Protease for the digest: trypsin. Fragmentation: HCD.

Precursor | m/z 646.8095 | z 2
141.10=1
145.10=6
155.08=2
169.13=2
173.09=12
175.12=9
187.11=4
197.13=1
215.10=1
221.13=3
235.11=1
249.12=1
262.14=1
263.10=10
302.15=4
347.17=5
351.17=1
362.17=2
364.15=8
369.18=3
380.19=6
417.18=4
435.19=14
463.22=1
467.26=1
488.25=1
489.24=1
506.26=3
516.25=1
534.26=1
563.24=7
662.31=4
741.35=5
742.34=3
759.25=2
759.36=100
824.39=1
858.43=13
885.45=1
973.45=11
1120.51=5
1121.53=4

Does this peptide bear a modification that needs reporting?
None to report.

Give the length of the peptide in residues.
Its length is 12 residues.

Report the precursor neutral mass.
Mass (neutral) 1291.604 Da, computed as (m/z − 1.00728) × 2.

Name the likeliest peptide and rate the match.
1. ATFDVPVSEGDR | almost certain

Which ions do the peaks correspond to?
{"a2": 145.10, "b2-H2O": 155.08, "internal VP-CO": 169.13, "b2": 173.09, "y1": 175.12, "internal VS": 187.11, "internal VP": 197.13, "internal DV": 215.10, "internal TF-CO": 221.13, "internal FD-CO": 235.11, "internal TF": 249.12, "internal FD": 263.10, "b3-H2O": 302.15, "y3": 347.17, "internal FDV": 362.17, "internal TFD": 364.15, "y7 2+": 380.19, "b4-H2O": 417.18, "b4": 435.19, "internal TFDV": 463.22, "a5": 506.26, "b5-H2O": 516.25, "b5": 534.26, "y5": 563.24, "y6": 662.31, "y7-H2O": 741.35, "y7-NH3": 742.34, "y7": 759.36, "y8": 858.43, "y9": 973.45}

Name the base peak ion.
At m/z 759.36: y7, corresponding to the last 7 residues (PVSEGDR), charge 1+.

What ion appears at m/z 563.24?
m/z 563.24 = y5; the last 5 residues (SEGDR), charge 1+.